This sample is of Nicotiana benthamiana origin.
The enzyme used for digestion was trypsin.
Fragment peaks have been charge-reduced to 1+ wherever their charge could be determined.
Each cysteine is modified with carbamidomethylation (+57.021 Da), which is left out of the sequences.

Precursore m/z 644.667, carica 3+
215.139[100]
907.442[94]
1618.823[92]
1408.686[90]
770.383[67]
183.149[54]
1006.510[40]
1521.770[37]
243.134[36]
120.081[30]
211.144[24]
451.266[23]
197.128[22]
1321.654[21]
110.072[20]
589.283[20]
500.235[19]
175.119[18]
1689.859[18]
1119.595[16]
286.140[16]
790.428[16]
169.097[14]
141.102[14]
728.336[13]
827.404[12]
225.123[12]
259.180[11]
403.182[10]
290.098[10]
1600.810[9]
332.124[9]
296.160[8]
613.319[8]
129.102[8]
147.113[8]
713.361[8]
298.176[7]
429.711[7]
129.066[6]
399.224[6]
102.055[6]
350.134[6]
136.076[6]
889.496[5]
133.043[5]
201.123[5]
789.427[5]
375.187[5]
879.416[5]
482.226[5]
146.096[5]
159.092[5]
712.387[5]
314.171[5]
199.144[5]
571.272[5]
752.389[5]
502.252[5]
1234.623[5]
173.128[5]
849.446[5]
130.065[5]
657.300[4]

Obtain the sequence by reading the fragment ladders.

A neutral mass of 1930.979 Da follows from the precursor at m/z 644.667 with charge 3+.

y series, C-terminal end first, starting from the mass of water plus a proton (19.018):
y1 175.119: +156.101 = R
y3 451.266: +276.147 = a gap that may be L/I + Y (this step gives no order)
y5 713.361: +262.095 = a gap that may be D + F, or M + M (this step gives no order)
y6 770.383: +57.022 = G
y7 907.442: +137.059 = H
y8 1006.510: +99.068 = V
y9 1119.595: +113.085 = L/I
y10 1234.623: +115.028 = D
y11 1321.654: +87.031 = S
y12 1408.686: +87.032 = S
y13 1521.770: +113.084 = L/I
y14 1618.823: +97.053 = P
y15 1689.859: +71.036 = A
Gap from the last y ion to MH+: 242.13 = a gap that may be E + L/I, or K + N (this step gives no order)

b ions in order from the N-terminus, measured from a proton (1.007):
b2 243.134: +242.127 = a gap that may be E + L/I, or K + N (this step gives no order)
b3 314.171: +71.037 = A

Partial sequence: [242.127 Da]APLSSDLVHG[262.095 Da][276.147 Da]R. Each L may be isoleucine.

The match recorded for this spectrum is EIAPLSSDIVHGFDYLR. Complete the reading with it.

- EI: calculated 242.127, observed 242.127
- FD: calculated 262.095, observed 262.095
- YL: calculated 276.147, observed 276.147
Peptide mass: 1930.979 Da (calculated).

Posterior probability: 99%
Fragment assignments: 102.055 -> a1, 110.072 -> H immonium, 120.081 -> F immonium, 136.076 -> Y immonium, 141.102 -> internal AP-CO, 169.097 -> internal AP, 173.128 -> internal LS-CO, 175.119 -> y1, 183.149 -> internal PL-CO, 201.123 -> internal LS, 211.144 -> internal PL, 215.139 -> a2, 225.123 -> b2-H2O, 243.134 -> b2, 290.098 -> internal SSD, 296.160 -> b3-H2O, 298.176 -> internal PLS, 314.171 -> b3, 403.182 -> internal LSSD, 451.266 -> y3, 500.235 -> internal PLSSD, 613.319 -> internal PLSSDI, 713.361 -> y5, 752.389 -> y13-H2O²⁺, 770.383 -> y6, 907.442 -> y7, 1006.510 -> y8, 1119.595 -> y9, 1234.623 -> y10, 1321.654 -> y11, 1408.686 -> y12, 1521.770 -> y13, 1600.810 -> y14-H2O, 1618.823 -> y14, 1689.859 -> y15